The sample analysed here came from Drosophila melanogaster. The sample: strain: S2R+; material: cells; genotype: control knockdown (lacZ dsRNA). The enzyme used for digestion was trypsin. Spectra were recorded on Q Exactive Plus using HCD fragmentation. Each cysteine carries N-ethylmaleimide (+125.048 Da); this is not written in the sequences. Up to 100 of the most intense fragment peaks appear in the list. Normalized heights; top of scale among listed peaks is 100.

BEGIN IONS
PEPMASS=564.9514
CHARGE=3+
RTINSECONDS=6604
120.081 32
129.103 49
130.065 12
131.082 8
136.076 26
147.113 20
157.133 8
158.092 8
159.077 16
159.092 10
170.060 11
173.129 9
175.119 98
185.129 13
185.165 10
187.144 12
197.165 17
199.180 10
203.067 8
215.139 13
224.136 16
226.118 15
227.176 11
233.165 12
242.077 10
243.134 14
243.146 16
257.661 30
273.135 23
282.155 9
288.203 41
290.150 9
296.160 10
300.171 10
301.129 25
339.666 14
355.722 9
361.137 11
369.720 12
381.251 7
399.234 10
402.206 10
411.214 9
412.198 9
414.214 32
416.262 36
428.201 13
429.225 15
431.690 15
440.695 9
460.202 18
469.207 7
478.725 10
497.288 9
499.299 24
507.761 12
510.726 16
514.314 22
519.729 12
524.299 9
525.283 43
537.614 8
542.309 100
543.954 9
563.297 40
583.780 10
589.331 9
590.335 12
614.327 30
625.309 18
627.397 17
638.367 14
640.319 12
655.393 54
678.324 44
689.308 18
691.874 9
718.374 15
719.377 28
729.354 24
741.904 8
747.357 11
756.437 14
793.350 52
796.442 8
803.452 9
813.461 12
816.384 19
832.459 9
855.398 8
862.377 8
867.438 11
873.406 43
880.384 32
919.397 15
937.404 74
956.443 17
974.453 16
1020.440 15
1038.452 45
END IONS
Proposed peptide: KNWILTGSDDM(+15.99)QIR (prob. 99%)
Modified residues: oxidation on M11 | Molecular formula: C72H117N21O24S | Monoisotopic mass: 1691.8301 Da | Explained intensity: 69% | Bond coverage: 12 of 13 | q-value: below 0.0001 | Protein's organism: Drosophila melanogaster | Precursor neutral mass: 1691.832 Da
Fragment annotation: 175.12 y1 | 288.20 y2 | 416.26 y3 | 563.30 y4 | 282.16 y4++ | 678.32 y5 | 339.67 y5++ | 793.35 y6 | 880.38 y7 | 440.70 y7++ | 937.40 y8 | 469.21 y8++ | 1038.45 y9 | 519.73 y9++ | 243.15 b2 | 429.23 b3 | 542.31 b4 | 655.39 b5 | 756.44 b6 | 813.46 b7 | 158.09 y1-NH3 | 399.23 y3-NH3 | 499.30 y4-CH4SO | 614.33 y5-CH4SO | 729.35 y6-CH4SO | 816.38 y7-CH4SO | 862.38 y7-H2O | 431.69 y7-H2O++ | 873.41 y8-CH4SO | 919.40 y8-H2O | 460.20 y8-H2O++ | 974.45 y9-CH4SO | 1020.44 y9-H2O | 510.73 y9-H2O++ | 226.12 b2-NH3 | 411.21 b3-H2O | 412.20 b3-NH3 | 524.30 b4-H2O | 525.28 b4-NH3 | 638.37 b5-NH3 | 369.72 b6-H2O++ | 796.44 b7-NH3 | 514.31 a4 | 627.40 a5 | 131.08 int TG-CO | 159.08 int TG | 187.14 int LT-CO | 199.18 int IL-CO | 203.07 int SD | 215.14 int LT | 227.18 int IL | 273.14 int NW-CO | 300.17 int WI | 301.13 int NW | 361.14 int TGSD | 414.21 int NWI | 159.09 immonium W